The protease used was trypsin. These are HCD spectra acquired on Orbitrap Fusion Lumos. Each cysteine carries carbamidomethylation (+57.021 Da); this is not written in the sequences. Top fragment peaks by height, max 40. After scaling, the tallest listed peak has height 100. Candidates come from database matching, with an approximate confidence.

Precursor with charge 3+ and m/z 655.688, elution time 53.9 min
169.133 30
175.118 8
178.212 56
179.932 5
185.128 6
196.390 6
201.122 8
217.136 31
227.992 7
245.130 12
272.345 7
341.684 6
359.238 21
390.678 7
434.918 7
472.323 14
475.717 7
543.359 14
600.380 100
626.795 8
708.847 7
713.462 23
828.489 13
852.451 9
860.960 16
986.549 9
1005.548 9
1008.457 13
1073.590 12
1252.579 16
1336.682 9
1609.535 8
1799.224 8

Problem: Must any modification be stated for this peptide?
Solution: Negative.

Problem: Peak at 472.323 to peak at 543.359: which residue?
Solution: The gap is 71.036, which matches alanine (A), residue mass 71.037.

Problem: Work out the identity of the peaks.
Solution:
- y_1 +R, 175.118
- y_3 +AI, 359.238
- y_4 +I, 472.323
- y_5 +A, 543.359
- y_6 +G, 600.380
- y_7 +L, 713.462
- y_8 +D, 828.489
- y_10 +GT, 986.549
- y_11 +S, 1073.590
- y_17^2+, 860.960
- b_2 +LM, 245.130
- b_12, 1252.579
- b_12^2+, 626.795
- y_17-NH3^2+, 852.451
- a_2, 217.136
- int. AI, 185.128
- int. SL, 201.122

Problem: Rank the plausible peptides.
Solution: LMGSLKDFSGTDLGAIAIR
Confidence: 99%

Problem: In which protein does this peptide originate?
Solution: Probable acetyl-CoA acetyltransferase (MSMEG_4920, A0R1Y7), residues 13 to 31.

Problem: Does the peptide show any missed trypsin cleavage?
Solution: Missed sites: 1, after K6.

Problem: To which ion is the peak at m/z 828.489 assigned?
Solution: The ion y_8 gives the peak at m/z 828.489; it corresponds to the last 8 residues (DLGAIAIR), charge 1+.